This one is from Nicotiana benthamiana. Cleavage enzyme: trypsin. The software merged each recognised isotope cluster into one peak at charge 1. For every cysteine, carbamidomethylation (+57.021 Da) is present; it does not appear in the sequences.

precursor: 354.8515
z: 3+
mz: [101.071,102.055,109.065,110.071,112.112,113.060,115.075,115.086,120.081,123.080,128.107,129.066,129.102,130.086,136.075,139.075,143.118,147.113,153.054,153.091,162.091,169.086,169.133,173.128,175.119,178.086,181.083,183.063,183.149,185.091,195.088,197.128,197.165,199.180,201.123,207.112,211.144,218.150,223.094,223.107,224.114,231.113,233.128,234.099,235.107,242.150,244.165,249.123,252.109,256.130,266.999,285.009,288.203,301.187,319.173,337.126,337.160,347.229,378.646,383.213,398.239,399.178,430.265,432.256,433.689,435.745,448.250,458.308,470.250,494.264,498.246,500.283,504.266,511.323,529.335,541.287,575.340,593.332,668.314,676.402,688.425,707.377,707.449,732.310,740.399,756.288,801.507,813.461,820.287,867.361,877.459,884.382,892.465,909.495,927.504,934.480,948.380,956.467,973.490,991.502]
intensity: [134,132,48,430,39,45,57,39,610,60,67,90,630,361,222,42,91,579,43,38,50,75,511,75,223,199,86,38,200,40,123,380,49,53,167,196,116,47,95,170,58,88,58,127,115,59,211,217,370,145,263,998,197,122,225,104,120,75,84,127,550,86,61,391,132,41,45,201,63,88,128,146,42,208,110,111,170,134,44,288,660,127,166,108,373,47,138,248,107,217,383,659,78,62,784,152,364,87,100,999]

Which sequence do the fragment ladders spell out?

The precursor's neutral mass is 1061.533 Da, given m/z 354.8515 and charge 3+.

y series, C-terminal end first, starting from the mass of water plus a proton (19.018):
y1 147.113: +128.095 = K
y3 347.229: +200.116 = a gap that may be L/I + S, or T + V (this step gives no order)
y4 494.264: +147.035 = M(+15.99)
y5 593.332: +99.068 = V
y6 740.399: +147.067 = F
y7 877.459: +137.060 = H
y8 934.480: +57.021 = G
y9 991.502: +57.022 = G
Remaining mass between the last y ion and MH+: 71.04 = A

Putting the steps together: AGGHFVM[Oxidation]<200.116>K. This is not a full sequence.

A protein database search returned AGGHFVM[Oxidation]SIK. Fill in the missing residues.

- SI: calculated 200.116, observed 200.116
The peptide's calculated mass is 1061.533 Da.

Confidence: 99%
Labelled peaks: a2 (101.071) | H immonium (110.071) | F immonium (120.081) | b2 (129.066) | y1-H2O (129.102) | y1-NH3 (130.086) | y1 (147.113) | internal GGH (252.109) | y3 (347.229) | internal GGHF (399.178) | y4-CH4SO (430.265) | y4 (494.264) | y5-CH4SO (529.335) | y5 (593.332) | y6-CH4SO (676.402) | y6 (740.399) | y7-CH4SO (813.461) | y7 (877.459) | y9-CH4SO (927.504) | y8 (934.480) | y9-H2O (973.490) | y9 (991.502)